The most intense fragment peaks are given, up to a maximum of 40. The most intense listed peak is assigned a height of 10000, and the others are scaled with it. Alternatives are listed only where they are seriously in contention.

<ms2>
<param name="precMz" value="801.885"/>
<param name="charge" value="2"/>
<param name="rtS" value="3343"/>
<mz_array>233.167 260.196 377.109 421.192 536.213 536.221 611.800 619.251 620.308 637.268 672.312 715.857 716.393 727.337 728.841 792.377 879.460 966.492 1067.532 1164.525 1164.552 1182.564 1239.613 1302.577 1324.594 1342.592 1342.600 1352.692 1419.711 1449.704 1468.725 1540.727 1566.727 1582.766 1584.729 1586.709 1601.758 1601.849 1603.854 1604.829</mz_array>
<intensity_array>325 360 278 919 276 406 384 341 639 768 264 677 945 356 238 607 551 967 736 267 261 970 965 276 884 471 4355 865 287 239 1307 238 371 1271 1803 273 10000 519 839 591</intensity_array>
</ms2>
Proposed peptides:
1. FIC[+57.0215]DTSYNDQVLK: confident
Elemental formula: C70H107N17O24S
Monoisotopic mass: 1601.7396 Da
Cleavages seen: 7 of 12
Protein match: Phage protein (A0A6M4B7D8)
Location: 155-167
Cleavage: one end was not made by the enzyme
Order not shown by the fragments: F1-I2, N8-V11, L12-K13
Annotation:
260.196: y(2)
716.393: y(6)
879.460: y(7)
966.492: y(8)
1067.532: y(9)
1182.564: y(10)
1342.592: y(11)
421.192: b(3)
536.221: b(4)
637.268: b(5)
1164.552: y(10)-H2O
1324.594: y(11)-H2O
619.251: b(5)-H2O
233.167: a(2)

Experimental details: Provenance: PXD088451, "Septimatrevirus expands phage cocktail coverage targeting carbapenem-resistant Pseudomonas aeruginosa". Protein cleavage by trypsin. Acquisition instrument: timsTOF HT.